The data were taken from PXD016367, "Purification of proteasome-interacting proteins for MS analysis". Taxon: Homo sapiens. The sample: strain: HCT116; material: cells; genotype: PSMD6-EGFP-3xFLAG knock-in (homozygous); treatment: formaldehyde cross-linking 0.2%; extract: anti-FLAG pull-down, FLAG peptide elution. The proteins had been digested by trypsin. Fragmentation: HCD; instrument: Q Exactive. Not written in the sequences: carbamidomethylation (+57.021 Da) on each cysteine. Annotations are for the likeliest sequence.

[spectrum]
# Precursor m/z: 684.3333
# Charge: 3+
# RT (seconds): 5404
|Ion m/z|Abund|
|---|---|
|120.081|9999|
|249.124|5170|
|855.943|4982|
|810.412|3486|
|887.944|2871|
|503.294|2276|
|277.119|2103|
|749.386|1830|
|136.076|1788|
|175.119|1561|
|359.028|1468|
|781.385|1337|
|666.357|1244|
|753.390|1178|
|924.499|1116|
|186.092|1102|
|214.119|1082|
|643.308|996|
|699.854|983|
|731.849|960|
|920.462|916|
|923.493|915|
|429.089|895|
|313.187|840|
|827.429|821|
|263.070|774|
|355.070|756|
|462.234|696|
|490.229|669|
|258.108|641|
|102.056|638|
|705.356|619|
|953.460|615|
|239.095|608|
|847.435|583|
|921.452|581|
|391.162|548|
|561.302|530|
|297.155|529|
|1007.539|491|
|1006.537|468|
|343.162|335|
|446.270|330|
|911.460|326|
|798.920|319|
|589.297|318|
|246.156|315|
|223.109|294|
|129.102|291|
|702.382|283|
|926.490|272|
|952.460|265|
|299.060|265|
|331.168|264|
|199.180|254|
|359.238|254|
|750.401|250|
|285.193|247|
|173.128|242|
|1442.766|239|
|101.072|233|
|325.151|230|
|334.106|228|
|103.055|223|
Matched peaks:
| m/z | ion |
|---|---|
| 175.119 | y1 +R |
| 246.156 | y2 +A |
| 359.238 | y3 +L |
| 446.270 | y4 +S |
| 503.294 | y5 +G |
| 666.357 | y6 +Y |
| 753.390 | y7 +S |
| 810.412 | y8 +G |
| 923.493 | y9 +L |
| 731.849 | y14++ |
| 781.385 | y15++ +V |
| 887.944 | y18++ +GGV |
| 952.460 | y19++ +E |
| 277.119 | b2 +FE |
| 391.162 | b4 +GG |
| 490.229 | b5 +V |
| 589.297 | b6 +V |
| 702.382 | b7 +I |
| 1006.537 | y10-CH4SO |
| 699.854 | y14-CH4SO++ |
| 749.386 | y15-CH4SO++ |
| 855.943 | y18-CH4SO++ |
| 920.462 | y19-CH4SO++ |
| 249.124 | a2 |
| 462.234 | a5 |
| 561.302 | a6 |
| 214.119 | GGV internal |
| 313.187 | GGVV internal |
| 343.162 | EGGV internal |
| 102.056 | immonium E |
| 120.081 | immonium F |
| 136.076 | immonium Y |
| 1007.539 | y10-CH4SO iso1 |
Leading candidate: FEGGVVIAADM(ox)LGSYGSLAR, carrying a sodium ion in place of a proton (+21.982 Da) at an undetermined site
Confidence: very likely
Species: Homo sapiens
Measured neutral mass: 2049.978 Da